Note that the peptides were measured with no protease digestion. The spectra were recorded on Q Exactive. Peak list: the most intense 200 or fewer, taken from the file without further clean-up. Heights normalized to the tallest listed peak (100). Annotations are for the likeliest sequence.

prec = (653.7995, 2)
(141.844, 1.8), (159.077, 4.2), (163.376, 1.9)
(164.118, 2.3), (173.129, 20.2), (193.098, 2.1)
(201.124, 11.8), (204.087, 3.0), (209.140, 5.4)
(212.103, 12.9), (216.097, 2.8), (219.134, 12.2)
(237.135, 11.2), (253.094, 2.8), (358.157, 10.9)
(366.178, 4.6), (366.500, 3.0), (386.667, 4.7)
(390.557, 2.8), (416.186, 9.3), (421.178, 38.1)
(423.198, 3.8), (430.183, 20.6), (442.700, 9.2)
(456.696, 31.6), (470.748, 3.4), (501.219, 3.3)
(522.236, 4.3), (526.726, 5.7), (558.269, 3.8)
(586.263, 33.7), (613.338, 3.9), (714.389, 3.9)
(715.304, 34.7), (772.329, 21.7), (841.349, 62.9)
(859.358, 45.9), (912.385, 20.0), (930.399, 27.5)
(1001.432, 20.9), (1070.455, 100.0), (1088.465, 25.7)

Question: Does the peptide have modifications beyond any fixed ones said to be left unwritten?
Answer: Negative.

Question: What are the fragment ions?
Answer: y2+ +IS = 219.13, y11+ = 1070.46, b2+ +HV = 237.14, b3+ +E = 366.18, b4+ +G = 423.20, b5+ +Y = 586.26, b6+ +E = 715.30, b6++ = 358.16, b7+ +G = 772.33, b7++ = 386.67, b8+ +S = 859.36, b8++ = 430.18, b9+ +A = 930.40, b10+ +A = 1001.43, b10++ = 501.22, b11+ +S = 1088.47, y2-H2O+ = 201.12, b8-H2O+ = 841.35, b8-H2O++ = 421.18, b9-H2O+ = 912.39, b9-H2O++ = 456.70, a2+ = 209.14, a5+ = 558.27, internal SA = 159.08, internal GSA = 216.10

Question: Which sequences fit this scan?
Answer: HVEGYEGSAASIS, very high